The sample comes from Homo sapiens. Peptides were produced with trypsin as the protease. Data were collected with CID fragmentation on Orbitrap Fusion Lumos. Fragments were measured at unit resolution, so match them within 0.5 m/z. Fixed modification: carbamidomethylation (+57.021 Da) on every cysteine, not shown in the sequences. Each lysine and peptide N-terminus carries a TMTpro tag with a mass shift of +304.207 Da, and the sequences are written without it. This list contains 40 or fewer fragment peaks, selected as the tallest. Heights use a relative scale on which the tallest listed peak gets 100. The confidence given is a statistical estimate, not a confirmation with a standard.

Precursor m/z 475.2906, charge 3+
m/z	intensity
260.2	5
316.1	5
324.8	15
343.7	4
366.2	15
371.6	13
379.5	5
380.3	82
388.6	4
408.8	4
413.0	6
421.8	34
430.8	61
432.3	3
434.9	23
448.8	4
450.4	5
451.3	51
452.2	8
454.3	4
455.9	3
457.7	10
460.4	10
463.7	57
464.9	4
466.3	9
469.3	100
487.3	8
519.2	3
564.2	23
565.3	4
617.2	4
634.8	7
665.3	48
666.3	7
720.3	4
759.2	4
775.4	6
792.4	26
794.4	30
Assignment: M[Oxidation]IHGTIK
Estimated confidence: likely, 80%
Competing matches: PLDETLK (unlikely, 15%)
The fragments do not clearly separate these candidates.
Precursor neutral mass: 1422.850 Da
Annotation under the best match: 469.3 (p-H2O^3), 380.3 (b4^2), 430.8 (b5^2 or y5^2), 451.3 (y1), 665.3 (y3), 564.2 (y2), 371.6 (b4-H2O^2 or b4-NH3^2), 487.3 (b6^2 or y6^2), 666.3 (y3 13C), 759.2 (b4)